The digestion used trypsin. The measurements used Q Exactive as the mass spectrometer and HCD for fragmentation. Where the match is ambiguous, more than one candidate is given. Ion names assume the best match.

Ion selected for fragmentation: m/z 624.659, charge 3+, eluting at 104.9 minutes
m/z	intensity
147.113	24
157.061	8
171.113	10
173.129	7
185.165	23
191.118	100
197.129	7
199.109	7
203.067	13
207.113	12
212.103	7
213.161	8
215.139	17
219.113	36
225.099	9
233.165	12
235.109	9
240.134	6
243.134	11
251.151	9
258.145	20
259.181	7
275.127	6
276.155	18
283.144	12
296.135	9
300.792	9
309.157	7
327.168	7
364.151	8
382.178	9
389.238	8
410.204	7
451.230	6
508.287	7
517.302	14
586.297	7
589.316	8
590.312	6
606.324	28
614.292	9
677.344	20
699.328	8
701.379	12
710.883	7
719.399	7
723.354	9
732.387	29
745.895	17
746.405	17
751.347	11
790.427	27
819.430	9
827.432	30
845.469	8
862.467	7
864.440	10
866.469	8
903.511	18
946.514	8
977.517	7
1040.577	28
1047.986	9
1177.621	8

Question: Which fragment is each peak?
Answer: 191.12 a2; 219.11 b2; 827.43 y14++; 1040.58 y9; 790.43 y7; 147.11 y1; 258.15 y2-H2O; 677.34 y6; 276.16 y2; 903.51 y8; 215.14 int. EL-CO; 745.90 y13++; 207.11 int. YA-CO; 701.38 y12-H2O++; 243.13 int. EL; 235.11 int. YA; 382.18 b3; 251.15 int. LH; 364.15 int. YAE; 589.32 y10++; 389.24 y3; 1177.62 y10; 590.31 y5; 275.13 int. HH; 451.23 int. AELH

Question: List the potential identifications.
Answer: AFYAELHHIISSNLEK (99%)

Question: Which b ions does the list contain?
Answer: b2 and b3.